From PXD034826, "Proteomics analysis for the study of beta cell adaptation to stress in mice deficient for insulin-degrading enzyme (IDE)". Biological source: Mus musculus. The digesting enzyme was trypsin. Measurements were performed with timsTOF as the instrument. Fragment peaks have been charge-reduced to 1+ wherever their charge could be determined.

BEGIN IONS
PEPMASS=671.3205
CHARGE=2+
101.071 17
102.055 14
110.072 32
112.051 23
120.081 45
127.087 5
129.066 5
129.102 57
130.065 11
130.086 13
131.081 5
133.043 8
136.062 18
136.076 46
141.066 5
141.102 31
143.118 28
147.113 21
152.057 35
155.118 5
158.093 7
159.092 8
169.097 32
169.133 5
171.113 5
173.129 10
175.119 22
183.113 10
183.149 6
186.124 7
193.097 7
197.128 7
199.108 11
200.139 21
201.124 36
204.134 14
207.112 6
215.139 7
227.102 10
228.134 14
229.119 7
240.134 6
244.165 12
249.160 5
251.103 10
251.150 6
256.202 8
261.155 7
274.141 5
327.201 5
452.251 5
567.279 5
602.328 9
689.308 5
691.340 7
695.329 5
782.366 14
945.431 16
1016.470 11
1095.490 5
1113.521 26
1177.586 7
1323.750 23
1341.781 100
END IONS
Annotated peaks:
y1-H2O 129.10
Imm-Y 136.08
Imm-F 120.08
a2 201.12
y9 1113.52
y1 147.11
Imm-Q 101.07
y7 945.43
y6 782.37
y1-NH3 130.09
y8 1016.47
b2 229.12
y5 695.33
y4 567.28
Possible sequences:
1. DIPAYSQD[Carbamidomethyl]TFK | 0.35
Observed mass: 1340.626 Da